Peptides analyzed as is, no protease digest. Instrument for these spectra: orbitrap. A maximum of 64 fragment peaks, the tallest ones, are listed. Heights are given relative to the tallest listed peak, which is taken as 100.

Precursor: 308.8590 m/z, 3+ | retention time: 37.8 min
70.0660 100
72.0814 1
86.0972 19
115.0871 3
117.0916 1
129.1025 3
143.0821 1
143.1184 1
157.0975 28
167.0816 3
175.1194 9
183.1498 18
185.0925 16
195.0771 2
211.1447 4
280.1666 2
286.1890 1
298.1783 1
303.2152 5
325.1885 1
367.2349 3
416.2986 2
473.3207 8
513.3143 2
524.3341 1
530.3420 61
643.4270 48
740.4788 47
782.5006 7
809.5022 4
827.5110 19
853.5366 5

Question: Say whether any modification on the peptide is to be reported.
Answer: Negative.

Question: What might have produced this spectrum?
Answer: PSPLGGIKR
Probability: 0.99
Competing matches: -

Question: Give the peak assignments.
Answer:
P immonium 70.07
L/I immonium 86.10
a2 157.10
b2-18 167.08
y1 175.12
internal PL-28 183.15
b2 185.09
internal PL 211.14
internal SPL-18 280.17
y2-17 286.19
internal SPL 298.18
y2 303.22
internal PLGG 325.19
y3 416.30
y4 473.32
y5-17 513.31
y5 530.34
y6 643.43
y7 740.48
y8-18 809.50
y8 827.51

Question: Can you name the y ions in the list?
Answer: y1, y2, y3, y4, y5, y6, y7 and y8.

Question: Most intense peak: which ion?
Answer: For m/z 70.0660, the assignment is P immonium: the immonium ion of proline.

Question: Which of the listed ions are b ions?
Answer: b2.

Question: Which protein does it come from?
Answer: 5'-3' exoribonuclease 2 (XRN2, Q9H0D6), residues 486 to 494.